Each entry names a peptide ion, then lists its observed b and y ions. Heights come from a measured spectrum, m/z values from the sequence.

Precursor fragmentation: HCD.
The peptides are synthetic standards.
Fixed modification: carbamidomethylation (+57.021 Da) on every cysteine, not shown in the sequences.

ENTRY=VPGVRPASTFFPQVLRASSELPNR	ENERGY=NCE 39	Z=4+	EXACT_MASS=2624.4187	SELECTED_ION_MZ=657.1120
idx	Mass	Int.	annotation
1	175.119	22	y1
2	197.128	6	b2
3	254.150	3	b3
4	386.215	13	y3
5	433.248	1	b9++
6	457.256	2	y12+++
7	489.607	9	y13+++
8	499.299	16	y4
9	509.319	1	b5
10	515.275	2	y9++
11	571.817	6	y10++
12	621.352	18	y11++
13	628.341	3	y5
14	685.381	24	y12++
15	715.373	4	y6
16	733.907	100	y13++
17	758.410	4	y20+++
18	764.441	2	b8
19	798.948	3	b15++
20	802.405	4	y7
21	807.442	18	y14++
22	810.440	20	y22+++
23	842.791	26	y23+++
24	865.489	6	b9
25	873.442	9	y8
26	880.976	3	y15++
27	931.500	2	y16++
28	1012.557	7	b10
29	1029.544	1	y9
30	1059.061	8	y19++
31	1159.626	1	b11
$$$$

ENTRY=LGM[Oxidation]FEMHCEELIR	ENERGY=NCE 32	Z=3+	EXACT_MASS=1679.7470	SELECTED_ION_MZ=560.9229
idx	Mass	Int.	annotation
1	171.113	27	b2
2	175.119	50	y1
3	288.203	7	y2
4	318.148	6	b3
5	401.287	8	y3
6	478.735	38	y7++
7	530.330	9	y4
8	544.255	42	y8++
9	608.776	22	y9++
10	659.372	20	y5
11	682.310	68	y10++
12	755.828	40	y11++
13	784.339	100	y12++
14	819.403	79	y6
15	956.462	38	y7
16	1087.502	25	y8
17	1216.545	5	y9
18	1363.613	7	y10
$$$$

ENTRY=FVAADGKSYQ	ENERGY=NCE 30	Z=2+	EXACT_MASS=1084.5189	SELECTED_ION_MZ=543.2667
idx	Mass	Int.	annotation
1	147.076	14	y1
2	247.144	68	b2
3	310.140	2	y2
4	318.181	21	b3
5	389.218	1	b4
6	397.172	1	y3
7	420.198	1	y8++
8	469.733	1	y9++
9	525.267	5	y4
10	582.288	19	y5
11	697.315	27	y6
12	768.352	26	y7
13	776.394	1	b8
14	839.389	100	y8
15	938.458	5	y9
16	939.457	3	b9
$$$$